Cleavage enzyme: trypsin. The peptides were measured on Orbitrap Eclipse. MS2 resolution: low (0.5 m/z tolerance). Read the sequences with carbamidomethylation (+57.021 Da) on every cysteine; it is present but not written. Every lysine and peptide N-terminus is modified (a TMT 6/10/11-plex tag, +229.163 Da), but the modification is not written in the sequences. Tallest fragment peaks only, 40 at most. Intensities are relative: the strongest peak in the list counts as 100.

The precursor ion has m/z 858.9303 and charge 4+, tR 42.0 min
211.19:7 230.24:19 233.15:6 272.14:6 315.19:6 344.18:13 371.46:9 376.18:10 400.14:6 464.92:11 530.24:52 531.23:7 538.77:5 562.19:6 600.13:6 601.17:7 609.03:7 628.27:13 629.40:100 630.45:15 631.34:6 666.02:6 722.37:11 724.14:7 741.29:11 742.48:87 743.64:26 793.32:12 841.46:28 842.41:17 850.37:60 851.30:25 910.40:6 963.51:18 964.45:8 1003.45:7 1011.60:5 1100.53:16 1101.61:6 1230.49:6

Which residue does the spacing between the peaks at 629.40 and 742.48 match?
Measured gap 113.08 versus residue mass 113.08: a match to leucine or isoleucine (L/I).

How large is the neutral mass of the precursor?
3431.692 Da, which is the difference m/z − 1.00728 multiplied by 4.

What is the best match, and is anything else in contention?
* NADVLVSTTSPLGNDEPYTEHIGACGEK, very strong, 99%

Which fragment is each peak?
[(315.19, "b4++"), (344.18, "b1+"), (376.18, "y1+"), (464.92, "b7++"), (530.24, "b3+"), (531.23, "b3+ M+1"), (562.19, "y3+"), (629.40, "b4+"), (630.45, "b4+ M+1"), (666.02, "y10++"), (722.37, "y4+"), (742.48, "b5+"), (743.64, "b5+ M+1"), (793.32, "y5+"), (841.46, "b6+"), (842.41, "b6+ M+1"), (850.37, "y6+"), (851.30, "y6+ M+1"), (910.40, "b7-H2O+"), (963.51, "y7+"), (964.45, "y7+ M+1"), (1003.45, "y16++"), (1011.60, "b8-H2O+"), (1100.53, "y8+"), (1101.61, "y8+ M+1")]

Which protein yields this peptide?
Calcium-activated chloride channel regulator 1 (Clca1, Q9D7Z6), residues 101 to 128.

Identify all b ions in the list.
b1, b3, b4, b5, b6 and b7.

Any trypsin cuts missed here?
No, none.

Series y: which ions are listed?
y1, y3, y4, y5, y6, y7, y8, y10 and y16.